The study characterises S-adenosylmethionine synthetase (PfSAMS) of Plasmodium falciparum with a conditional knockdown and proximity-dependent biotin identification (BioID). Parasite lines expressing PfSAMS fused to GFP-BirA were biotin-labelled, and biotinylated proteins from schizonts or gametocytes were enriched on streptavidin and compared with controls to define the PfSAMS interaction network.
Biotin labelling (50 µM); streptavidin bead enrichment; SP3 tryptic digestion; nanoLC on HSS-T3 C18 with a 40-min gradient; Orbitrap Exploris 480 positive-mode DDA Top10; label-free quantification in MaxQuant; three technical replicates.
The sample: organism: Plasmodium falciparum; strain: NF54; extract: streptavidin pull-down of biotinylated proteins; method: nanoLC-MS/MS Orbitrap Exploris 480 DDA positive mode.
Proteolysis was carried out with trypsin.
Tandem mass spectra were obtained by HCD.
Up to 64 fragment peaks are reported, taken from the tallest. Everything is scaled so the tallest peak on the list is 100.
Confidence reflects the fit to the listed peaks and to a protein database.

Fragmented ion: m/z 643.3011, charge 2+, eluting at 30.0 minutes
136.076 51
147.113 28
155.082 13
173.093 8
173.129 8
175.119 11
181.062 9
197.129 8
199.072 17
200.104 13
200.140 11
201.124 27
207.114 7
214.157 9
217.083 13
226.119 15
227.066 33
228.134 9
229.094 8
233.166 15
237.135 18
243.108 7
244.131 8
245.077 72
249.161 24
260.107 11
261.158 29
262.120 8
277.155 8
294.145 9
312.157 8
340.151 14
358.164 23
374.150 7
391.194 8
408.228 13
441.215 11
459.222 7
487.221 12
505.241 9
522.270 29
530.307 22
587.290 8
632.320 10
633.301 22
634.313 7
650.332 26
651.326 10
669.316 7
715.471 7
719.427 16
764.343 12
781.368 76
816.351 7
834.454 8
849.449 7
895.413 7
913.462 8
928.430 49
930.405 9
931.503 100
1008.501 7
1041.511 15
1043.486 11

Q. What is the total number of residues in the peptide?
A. 10 residues.

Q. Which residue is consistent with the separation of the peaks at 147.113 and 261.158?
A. The separation is 114.045, consistent with asparagine (N) at residue mass 114.043.

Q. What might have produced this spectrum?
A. EDLFMQNFNK
Certainty: 99%
Not ruled out: nothing close

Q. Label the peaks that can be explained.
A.
mz,ion
147.11,y1+
217.08,a2+
227.07,b2-H2O+
243.11,internal QN
244.13,y2-NH3+
245.08,b2+
260.11,internal MQ
261.16,y2+
262.12,internal NF
340.15,b3-H2O+
358.16,b3+
374.15,internal MQN
391.19,y6++
408.23,y3+
487.22,b4-H2O+
505.24,y4-NH3+
522.27,y4+
633.30,y5-NH3+
650.33,y5+
764.34,b6+
781.37,y6+
928.43,y7+
1041.51,y8+

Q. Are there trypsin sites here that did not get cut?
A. Missed cleavages: none.

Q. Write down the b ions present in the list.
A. b2, b3 and b6.

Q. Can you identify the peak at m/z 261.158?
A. m/z 261.158, ion y2+, the last 2 residues (NK), charge 1+.

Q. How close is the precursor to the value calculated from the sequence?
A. theoretical_mz=643.2977; error=+5.3 ppm.